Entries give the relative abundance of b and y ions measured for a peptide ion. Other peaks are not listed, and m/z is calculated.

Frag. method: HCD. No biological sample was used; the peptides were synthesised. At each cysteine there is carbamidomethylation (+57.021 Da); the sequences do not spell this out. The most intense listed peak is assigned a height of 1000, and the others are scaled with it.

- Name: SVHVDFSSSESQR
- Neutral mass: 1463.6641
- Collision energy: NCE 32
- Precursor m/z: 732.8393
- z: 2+
(175.12,65) (y1+);
(187.11,13) (b2+);
(303.18,10) (y2+);
(324.17,809) (b3+);
(390.21,97) (y3+);
(423.24,155) (b4+);
(519.25,15) (y4+);
(538.26,115) (b5+);
(606.28,40) (y5+);
(639.79,764) (y11++);
(685.33,41) (b6+);
(689.32,26) (y12++);
(693.32,106) (y6+);
(772.36,13) (b7+);
(780.35,236) (y7+);
(859.39,6) (b8+);
(927.42,360) (y8+);
(1042.44,1000) (y9+);
(1075.47,6) (b10+);
(1141.51,593) (y10+);
(1162.50,7) (b11+);
(1278.57,69) (y11+)
END

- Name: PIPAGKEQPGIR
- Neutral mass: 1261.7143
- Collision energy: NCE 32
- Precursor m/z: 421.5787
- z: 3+
(175.12,273) (y1+);
(211.14,265) (b2+);
(414.24,88) (y7++);
(442.28,610) (y4+);
(442.75,315) (y8++);
(478.27,460) (y9++);
(526.80,1000) (y10++);
(570.34,306) (y5+);
(699.38,590) (y6+);
(827.47,77) (y7+);
(884.49,538) (y8+);
(955.53,258) (y9+)
END

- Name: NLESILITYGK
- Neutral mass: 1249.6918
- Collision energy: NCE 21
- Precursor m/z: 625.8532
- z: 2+
(147.11,7) (y1+);
(204.13,45) (y2+);
(228.13,612) (b2+);
(357.18,247) (b3+);
(367.20,69) (y3+);
(444.21,90) (b4+);
(468.25,185) (y4+);
(512.29,11) (y9++);
(557.29,53) (b5+);
(568.83,47) (y10++);
(581.33,219) (y5+);
(670.38,96) (b6+);
(694.41,362) (y6+);
(783.46,40) (b7+);
(807.50,135) (y7+);
(884.51,15) (b8+);
(894.53,596) (y8+);
(1023.57,1000) (y9+);
(1136.66,9) (y10+)
END

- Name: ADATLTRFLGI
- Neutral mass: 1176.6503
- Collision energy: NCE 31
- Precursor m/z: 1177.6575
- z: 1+
(258.11,15) (b3+);
(359.16,27) (b4+);
(472.24,24) (b5+);
(706.42,25) (y6+);
(729.39,94) (b7+);
(991.59,1000) (y9+)
END

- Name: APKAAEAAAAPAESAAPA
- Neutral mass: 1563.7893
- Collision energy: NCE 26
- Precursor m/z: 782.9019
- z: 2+
(169.10,36) (b2+);
(187.11,1000) (y2+);
(258.14,128) (y3+);
(297.19,7) (b3+);
(329.18,6) (y4+);
(368.23,9) (b4+);
(391.21,3) (b9++);
(416.21,6) (y5+);
(426.73,5) (b10++);
(439.27,12) (b5+);
(475.26,6) (b11++);
(510.78,7) (b12++);
(568.31,31) (b6+);
(575.30,24) (b13++);
(618.81,110) (b14++);
(639.35,47) (b7+);
(654.33,141) (b15++);
(689.85,83) (b16++);
(710.38,62) (b8+);
(713.35,60) (y8+);
(738.38,9) (b17++);
(747.38,3) (y17++);
(781.42,90) (b9+);
(784.38,18) (y9+);
(852.46,171) (b10+);
(855.42,5) (y10+);
(926.46,3) (y11+);
(949.51,5) (b11+);
(997.49,2) (y12+);
(1020.55,10) (b12+);
(1149.59,15) (b13+);
(1236.62,12) (b14+);
(1307.66,46) (b15+);
(1378.70,245) (b16+);
(1396.71,1) (y16+)
END